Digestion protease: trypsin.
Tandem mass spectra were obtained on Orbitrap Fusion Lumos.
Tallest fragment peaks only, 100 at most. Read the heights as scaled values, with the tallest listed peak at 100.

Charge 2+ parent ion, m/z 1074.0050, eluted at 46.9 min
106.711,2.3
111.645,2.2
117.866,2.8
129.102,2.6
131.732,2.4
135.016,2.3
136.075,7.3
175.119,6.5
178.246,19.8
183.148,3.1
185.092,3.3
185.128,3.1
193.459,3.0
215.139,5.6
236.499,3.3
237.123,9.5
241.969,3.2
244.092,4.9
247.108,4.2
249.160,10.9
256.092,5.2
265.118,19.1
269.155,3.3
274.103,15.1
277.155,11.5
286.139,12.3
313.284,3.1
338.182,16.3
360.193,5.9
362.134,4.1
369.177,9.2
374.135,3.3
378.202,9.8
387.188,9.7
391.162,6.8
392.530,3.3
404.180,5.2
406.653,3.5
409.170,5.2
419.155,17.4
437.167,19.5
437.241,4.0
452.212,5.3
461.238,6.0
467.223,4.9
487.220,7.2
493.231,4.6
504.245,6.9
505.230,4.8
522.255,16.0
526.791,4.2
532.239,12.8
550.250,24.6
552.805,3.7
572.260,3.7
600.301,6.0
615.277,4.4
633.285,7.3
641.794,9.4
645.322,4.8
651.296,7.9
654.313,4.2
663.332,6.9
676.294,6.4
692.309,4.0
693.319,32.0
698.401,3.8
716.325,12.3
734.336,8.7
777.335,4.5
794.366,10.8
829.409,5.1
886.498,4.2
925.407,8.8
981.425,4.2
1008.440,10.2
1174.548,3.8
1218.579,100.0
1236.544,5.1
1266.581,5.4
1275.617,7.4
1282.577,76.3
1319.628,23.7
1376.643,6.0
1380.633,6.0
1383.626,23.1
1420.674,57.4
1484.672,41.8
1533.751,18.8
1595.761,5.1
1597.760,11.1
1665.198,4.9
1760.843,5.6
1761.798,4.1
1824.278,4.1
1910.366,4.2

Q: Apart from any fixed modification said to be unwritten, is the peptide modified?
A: Yes. What should be reported: oxidation on M11.

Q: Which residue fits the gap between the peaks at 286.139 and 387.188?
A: They sit 101.049 apart, and that matches threonine (T) (residue mass 101.048).

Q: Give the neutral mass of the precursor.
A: 2145.995 Da, obtained as 2 × (m/z − 1.00728).

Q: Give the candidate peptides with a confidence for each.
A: IGDTYITTPIM(ox)MTPEEYR, probability 98%

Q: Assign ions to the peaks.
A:
1218.579: y10-CH4SO
1282.577: y10
1420.674: y12-CH4SO
1484.672: y12
693.319: y5
550.250: b5
1319.628: y11-CH4SO
1383.626: y11
437.167: internal GDTY
265.118: internal TY
1533.751: y13-CH4SO
338.182: y2
522.255: a5
274.103: internal GDT
532.239: b5-H2O
286.139: b3
277.155: internal YI
1597.760: y13
249.160: internal YI-CO
794.366: y6
1008.440: y8-CH4SO
378.202: internal TYI
387.188: b4
237.123: internal TY-CO
641.794: y10^2
369.177: b4-H2O
925.407: y7
136.075: imm Y
633.285: y10-NH3^2
663.332: b6
175.119: y1
676.294: y5-NH3
360.193: internal TYI-H2O
215.139: internal IT
256.092: internal GDT-H2O
467.223: y3
645.322: b6-H2O
493.231: internal DTYI
777.335: y6-NH3
247.108: internal TY-H2O

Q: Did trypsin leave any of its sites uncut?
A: Zero.

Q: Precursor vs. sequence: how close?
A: Calculated m/z 1074.0054 implies an error of -0.4 ppm.

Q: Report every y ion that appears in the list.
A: y1, y2, y3, y5, y6, y7, y10, y11, y12 and y13.